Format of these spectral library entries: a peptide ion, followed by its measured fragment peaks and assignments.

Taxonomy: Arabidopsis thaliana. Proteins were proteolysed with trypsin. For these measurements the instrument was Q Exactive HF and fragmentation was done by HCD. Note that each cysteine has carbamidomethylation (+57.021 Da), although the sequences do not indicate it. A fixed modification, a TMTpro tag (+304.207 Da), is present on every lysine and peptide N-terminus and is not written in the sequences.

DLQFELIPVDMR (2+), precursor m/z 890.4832
102.055, int 1.1 <imm E>
104.053, int 1.7 <imm M>
112.087, int 1.7 <imm R-NH3>
120.081, int 3.3 <imm F>
136.076, int 2.2
158.092, int 3.5 <y1-NH3>
169.133, int 2.1 <int. PV-CO>
174.069, int 2.5
175.119, int 15.2 <y1>
197.128, int 1.5 <int. PV>
213.087, int 2.2
219.079, int 1.3
230.170, int 5.4
232.177, int 1.5
277.118, int 2.1 <int. FE>
289.132, int 5.3 <y2-NH3>
305.214, int 2.5 <whole tag>
306.159, int 100.0 <y2>
306.178, int 1.8
306.189, int 1.5
312.155, int 5.7 <int. PVD>
360.155, int 1.4
390.201, int 1.9 <int. FEL>
404.159, int 2.8 <y3-NH3>
420.240, int 18.5 <b1>
421.186, int 2.3 <y3>
443.195, int 1.3 <int. PVDM>
451.319, int 3.8
505.330, int 1.7 <a2>
518.260, int 2.2 <int. LQFE>
533.325, int 6.5 <b2>
557.274, int 1.6
600.279, int 5.9 <y5-NH3>
607.410, int 1.8
617.306, int 14.7 <y5>
631.344, int 1.5
633.388, int 2.3 <a3>
661.383, int 12.1 <b3>
677.414, int 1.1
730.390, int 3.5 <y6>
736.450, int 1.3
765.414, int 3.0
780.453, int 1.7 <a4>
808.451, int 5.1 <b4>
843.473, int 6.2 <y7>
895.456, int 1.4
909.497, int 2.1 <a5>
937.493, int 17.3 <b5>
972.512, int 2.5 <y8>
1008.542, int 1.4
1022.580, int 2.0 <a6>
1050.576, int 12.1 <b6>
1119.584, int 3.9 <y9>
1163.661, int 4.4 <b7>
1247.641, int 2.0 <y10>
1360.725, int 12.0 <y11>
1550.799, int 1.5
1606.820, int 1.9
1607.823, int 2.5
1619.830, int 2.9
1620.828, int 5.5
1622.836, int 6.6
1623.840, int 9.6
1624.844, int 13.6
Assignment confidence: 0.99

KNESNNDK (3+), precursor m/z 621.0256
110.072, int 10.0
173.150, int 10.9
175.119, int 7.3
175.157, int 7.4
230.170, int 100.0
232.177, int 20.2
305.214, int 50.9 <whole tag>
355.265, int 7.4
369.262, int 7.7 <b1²⁺>
388.288, int 27.5
451.320, int 81.2 <y1>
476.806, int 9.3
490.805, int 17.1 <b3²⁺>
534.320, int 6.9 <b4²⁺>
566.347, int 20.2 <y2>
580.392, int 10.9
581.395, int 12.8
588.377, int 7.5
589.015, int 7.9
591.340, int 11.1 <b5²⁺>
615.020, int 7.1 <precursor-H2O³⁺>
615.351, int 13.8 <precursor-NH3³⁺>
680.390, int 21.0 <y3>
705.877, int 25.0 <b7²⁺>
714.884, int 8.8
737.517, int 7.5 <b1>
778.929, int 15.0
794.429, int 13.2 <y4>
816.452, int 17.1
823.476, int 9.3
825.487, int 10.6
842.954, int 9.3
843.459, int 13.1
843.962, int 22.5
850.966, int 21.3
851.467, int 37.0
852.470, int 76.6
852.971, int 93.0
881.464, int 25.3 <y5>
1124.551, int 17.5 <y7>
1253.648, int 12.9
1254.622, int 15.4
1255.625, int 19.1
1256.655, int 11.2
1273.642, int 6.9
1474.808, int 8.1
1475.780, int 10.5
1476.780, int 11.0
1527.821, int 7.5
1528.828, int 9.7
1529.824, int 17.2
1531.830, int 13.7
1532.801, int 15.8
1533.838, int 17.4
1534.799, int 11.4
1540.797, int 12.1
1542.789, int 21.5
1543.837, int 11.1
1544.842, int 16.1
1546.810, int 43.0
1547.851, int 25.6
1548.813, int 45.5
1550.825, int 55.4
1552.822, int 32.4
Assignment confidence: 0.99

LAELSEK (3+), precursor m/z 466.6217
102.055, int 26.4 <imm E>
144.066, int 1.4
154.050, int 4.6
154.591, int 1.4
171.077, int 4.4
173.129, int 3.0 <int. LS-CO>
173.150, int 1.3
183.113, int 2.6 <int. LS-H2O>
189.087, int 13.7 <int. SE-CO>
194.648, int 3.0
197.129, int 3.1
199.072, int 3.1 <int. SE-H2O>
201.087, int 3.0 <int. AE>
201.123, int 2.5 <int. LS>
215.139, int 1.5
217.082, int 5.1 <int. SE>
219.859, int 1.0
225.124, int 2.2
226.164, int 3.6 <y1²⁺>
230.170, int 12.1
232.177, int 2.7
248.195, int 1.2
281.680, int 6.9 <y2-H2O²⁺>
294.145, int 1.1
301.677, int 1.4
305.214, int 17.9 <whole tag>
312.155, int 1.4
388.288, int 4.0
390.304, int 12.4 <a1>
417.293, int 2.1
418.298, int 46.2 <b1>
450.318, int 4.0
451.320, int 65.3 <y1>
461.340, int 4.1 <a2>
488.332, int 3.5
489.336, int 56.2 <b2>
562.352, int 8.5 <y2-H2O>
579.362, int 1.3
580.363, int 21.5 <y2>
590.384, int 18.7 <a3>
617.376, int 5.1
618.332, int 1.3
618.378, int 100.0 <b3>
631.373, int 1.1
649.383, int 3.3 <y3-H2O>
666.393, int 1.3
667.395, int 26.4 <y3>
677.382, int 1.2
703.468, int 2.5 <a4>
731.462, int 9.0 <b4>
780.479, int 1.6 <y4>
800.483, int 4.9 <b5-H2O>
Assignment confidence: 0.99

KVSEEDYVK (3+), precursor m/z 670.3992
101.072, int 9.7
110.072, int 32.2
136.076, int 18.1 <imm Y>
145.061, int 10.6
145.097, int 40.3
173.056, int 10.1
173.092, int 19.0
173.129, int 10.9
173.150, int 10.5
175.119, int 10.3
226.164, int 7.6 <y1²⁺>
230.171, int 81.6
232.177, int 18.3
279.134, int 24.0
295.104, int 10.0
305.214, int 50.1 <whole tag>
323.226, int 12.0
326.172, int 8.2
355.265, int 9.3
369.262, int 28.1 <b1²⁺>
379.212, int 8.4
388.288, int 27.4
404.283, int 8.8
418.298, int 13.8
451.320, int 100.0 <y1>
467.323, int 11.0
508.343, int 37.5
517.848, int 10.3
531.845, int 40.9
550.389, int 13.8 <y2>
565.364, int 33.3
577.386, int 8.9
578.383, int 10.6
580.399, int 14.0
581.397, int 20.7
582.400, int 31.3
614.797, int 11.8
620.359, int 9.8
636.812, int 10.1
645.323, int 9.1
648.869, int 31.7 <b6²⁺>
662.383, int 8.2
680.390, int 40.6
700.840, int 19.6
713.452, int 19.4 <y3>
730.400, int 11.4 <b7²⁺>
737.517, int 23.2 <b1>
757.381, int 13.7
813.926, int 8.4
855.444, int 10.1
906.561, int 8.8
907.566, int 12.2
925.527, int 11.6
927.031, int 20.1
927.533, int 26.5
1141.641, int 8.0
1179.696, int 8.0
1180.692, int 12.4
1181.698, int 14.4 <b5>
1182.702, int 18.1 <b5 13C>
1183.704, int 26.7
1184.707, int 35.9
1696.978, int 9.0
1698.944, int 15.3
Assignment confidence: 0.99

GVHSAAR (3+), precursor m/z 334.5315
101.017, int 8.8
103.013, int 2.9
110.072, int 100.0 <imm H>
111.056, int 2.0
111.069, int 1.6
112.087, int 3.9 <imm R-NH3>
114.066, int 2.5
115.087, int 2.7
116.071, int 3.8
120.069, int 2.5
158.092, int 8.2 <y1-NH3>
159.076, int 4.2 <int. SA>
171.022, int 2.0
171.076, int 4.4
175.119, int 23.2 <y1>
188.049, int 5.2
189.087, int 2.5
190.045, int 2.7
207.643, int 3.5
216.044, int 1.9
225.098, int 3.5 <int. HS>
229.129, int 6.7 <y2-NH3>
230.114, int 1.7 <int. SAA>
230.170, int 4.7
231.666, int 2.8
232.165, int 3.8
237.135, int 1.8 <int. VH>
246.156, int 2.4 <y2>
248.194, int 1.6
251.159, int 3.6
262.140, int 3.9 <y5-H2O²⁺>
271.146, int 4.9 <y5²⁺>
274.164, int 2.3
276.167, int 1.4
292.174, int 2.5
299.685, int 1.6 <b3²⁺>
300.166, int 1.5 <y3-NH3>
305.195, int 1.5
305.214, int 14.3 <whole tag>
317.193, int 6.2 <y3>
323.225, int 2.2
362.236, int 31.6 <b1>
364.104, int 2.3
364.253, int 1.9
374.237, int 1.6
377.144, int 6.5
377.214, int 7.4
386.214, int 1.6 <y4-H2O>
387.197, int 1.9 <y4-NH3>
388.287, int 1.9
392.246, int 7.9
404.225, int 29.4 <y4>
414.208, int 2.9
433.309, int 15.8 <a2>
451.319, int 12.3
461.304, int 17.0 <b2>
476.282, int 6.2
508.341, int 2.1
523.274, int 2.7 <y5-H2O>
529.305, int 1.8
539.355, int 1.8
541.284, int 7.0 <y5>
566.346, int 3.4
697.373, int 1.7
Assignment confidence: 0.99